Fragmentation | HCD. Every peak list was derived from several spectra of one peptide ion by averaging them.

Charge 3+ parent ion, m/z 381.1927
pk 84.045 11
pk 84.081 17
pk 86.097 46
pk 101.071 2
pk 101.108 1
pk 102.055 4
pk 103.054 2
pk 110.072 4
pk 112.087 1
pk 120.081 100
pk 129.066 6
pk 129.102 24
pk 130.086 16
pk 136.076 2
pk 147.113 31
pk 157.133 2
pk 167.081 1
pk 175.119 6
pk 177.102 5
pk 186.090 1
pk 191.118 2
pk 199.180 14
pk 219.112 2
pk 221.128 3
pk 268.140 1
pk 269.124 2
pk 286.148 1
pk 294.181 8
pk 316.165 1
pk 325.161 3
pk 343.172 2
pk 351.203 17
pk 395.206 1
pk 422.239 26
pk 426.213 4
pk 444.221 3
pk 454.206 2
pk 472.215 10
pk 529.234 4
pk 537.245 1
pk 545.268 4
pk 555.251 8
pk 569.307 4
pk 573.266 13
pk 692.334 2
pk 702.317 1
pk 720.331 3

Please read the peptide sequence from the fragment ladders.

With m/z 381.1927 and charge 3+, the precursor has a neutral mass of 1140.556 Da.

From a start of water plus a proton (19.018), the y ions read from the C-terminal end:
y1 147.113: +128.095 = K
y2 294.181: +147.068 = F
y3 351.203: +57.022 = G
y4 422.239: +71.036 = A
y5 569.307: +147.068 = F
Gap from the last y ion to MH+: 572.26 = a gap of unknown composition

b ions, from the N-terminus, starting at a proton (1.007):
b2 286.148: +285.141 = a gap, perhaps E + R, or V + W
b3 343.172: +57.024 = G
b4 472.215: +129.043 = E
b5 573.266: +101.051 = T
b6 720.331: +147.065 = F

The steps fix [285.141 Da]GETFAGFK, where a mass stands for residues that they leave open.

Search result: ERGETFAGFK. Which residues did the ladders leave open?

- ER: calculated 285.144, observed 285.141
The peptide's calculated mass is 1140.556 Da.

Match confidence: 99%
Peak identities:
84.045  immonium E-H2O
84.081  immonium K-NH3
101.071  AG-CO internal
101.108  immonium K
102.055  a1
112.087  immonium R-NH3
120.081  immonium F
129.066  AG internal
129.102  y1-H2O
130.086  y1-NH3
147.113  y1
191.118  FA-CO internal
219.112  FA internal
268.140  b2-H2O
269.124  b2-NH3
286.148  b2
294.181  y2
325.161  b3-H2O
343.172  b3
351.203  y3
422.239  y4
444.221  a4
454.206  b4-H2O
472.215  b4
545.268  a5
555.251  b5-H2O
569.307  y5
573.266  b5
692.334  a6
702.317  b6-H2O
720.331  b6